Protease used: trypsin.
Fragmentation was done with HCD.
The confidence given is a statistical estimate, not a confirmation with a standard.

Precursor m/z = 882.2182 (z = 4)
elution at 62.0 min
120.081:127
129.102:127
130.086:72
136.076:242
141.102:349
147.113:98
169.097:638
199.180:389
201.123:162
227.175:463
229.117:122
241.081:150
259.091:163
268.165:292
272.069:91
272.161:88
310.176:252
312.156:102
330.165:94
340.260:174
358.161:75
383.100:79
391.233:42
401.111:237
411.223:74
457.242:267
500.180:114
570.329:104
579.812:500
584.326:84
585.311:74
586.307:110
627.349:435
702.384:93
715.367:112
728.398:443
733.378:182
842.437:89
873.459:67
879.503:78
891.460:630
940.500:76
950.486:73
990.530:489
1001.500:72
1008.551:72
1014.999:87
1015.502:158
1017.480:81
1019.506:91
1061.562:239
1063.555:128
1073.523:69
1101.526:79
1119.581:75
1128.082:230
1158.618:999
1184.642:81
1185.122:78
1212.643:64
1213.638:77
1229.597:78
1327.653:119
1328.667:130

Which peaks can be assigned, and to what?
1158.618,y10
169.097,internal PA
891.460,y7
579.812,y10 2+
990.530,y8
227.175,b2
728.398,y6
627.349,y5
199.180,a2
141.102,internal PA-CO
268.165,internal PAV
457.242,y3
310.176,y2
136.076,Y immonium
1061.562,y9
1128.082,b19 2+
340.260,b3
259.091,internal EE
201.123,internal TV
241.081,internal EE-H2O
1328.667,b11 isotope
1063.555,b18 2+
129.102,y1-H2O
120.081,F immonium
229.117,internal ID
1327.653,b11
570.329,y4
312.156,internal DLT-H2O
147.113,y1
330.165,internal DLT
842.437,b14 2+
272.161,internal TGL
1184.642,a10
879.503,b7
1213.638,b10 isotope
940.500,b16-H2O 2+
358.161,internal VEE
411.223,internal ELPA
1008.551,b8
130.086,y1-NH3
1212.643,b10

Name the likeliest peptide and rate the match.
LLLYGYREGFDKIDLTVEELPAVYTGLFYK (99%)

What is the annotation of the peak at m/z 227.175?
At m/z 227.175 the ion is b2, which denotes the first 2 residues (LL), charge 1+.